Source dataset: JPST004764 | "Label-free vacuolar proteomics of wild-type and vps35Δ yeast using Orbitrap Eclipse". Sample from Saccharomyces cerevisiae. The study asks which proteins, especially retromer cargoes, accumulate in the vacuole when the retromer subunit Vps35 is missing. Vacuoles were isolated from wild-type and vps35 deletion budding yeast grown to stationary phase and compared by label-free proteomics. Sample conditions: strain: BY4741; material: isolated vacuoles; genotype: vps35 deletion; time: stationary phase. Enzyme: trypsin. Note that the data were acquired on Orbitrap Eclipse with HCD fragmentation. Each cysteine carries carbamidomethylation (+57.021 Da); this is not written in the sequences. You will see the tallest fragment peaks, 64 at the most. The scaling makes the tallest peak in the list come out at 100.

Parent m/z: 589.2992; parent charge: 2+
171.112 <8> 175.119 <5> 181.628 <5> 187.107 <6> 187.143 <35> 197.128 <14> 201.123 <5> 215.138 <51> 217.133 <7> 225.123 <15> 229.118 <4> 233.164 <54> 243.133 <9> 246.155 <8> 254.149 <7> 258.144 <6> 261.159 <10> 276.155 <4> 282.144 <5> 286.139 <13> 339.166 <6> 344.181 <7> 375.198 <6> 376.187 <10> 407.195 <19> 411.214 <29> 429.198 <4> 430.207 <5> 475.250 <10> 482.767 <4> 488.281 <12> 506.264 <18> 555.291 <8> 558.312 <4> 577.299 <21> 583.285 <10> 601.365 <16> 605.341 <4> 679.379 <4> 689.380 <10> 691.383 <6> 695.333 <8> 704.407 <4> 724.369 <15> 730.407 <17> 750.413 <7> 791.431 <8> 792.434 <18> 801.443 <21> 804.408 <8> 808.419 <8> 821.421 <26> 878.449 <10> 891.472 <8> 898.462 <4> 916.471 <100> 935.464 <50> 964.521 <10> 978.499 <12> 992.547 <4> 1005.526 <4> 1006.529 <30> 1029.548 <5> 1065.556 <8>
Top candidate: ELGGPFAVMEK, probability 99%
Calculated monoisotopic mass: 1176.5849 Da
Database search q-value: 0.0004
Protein: Target of rapamycin complex 1 subunit KOG1 (KOG1, P38873)
Protein positions: 1002-1012
Identified fragments: 215.138 a2, 225.123 b2-H2O, 243.133 b2, 258.144 y2-H2O, 276.155 y2, 282.144 b3-H2O, 339.166 b4-H2O, 407.195 y3, 411.214 y7++, 506.264 y4, 577.299 y5, 583.285 b6-H2O, 724.369 y6, 821.421 y7, 878.449 y8, 935.464 y9
Probable second peptide in the scan: FIDAEIIEAR, charge 2, m/z 588.82; its peaks: 175.119 y1, 246.155 y2, 261.159 b2, 375.198 y3, 376.187 b3, 488.281 y4, 601.365 y5, 730.407 y6, 801.443 y7, 916.471 y8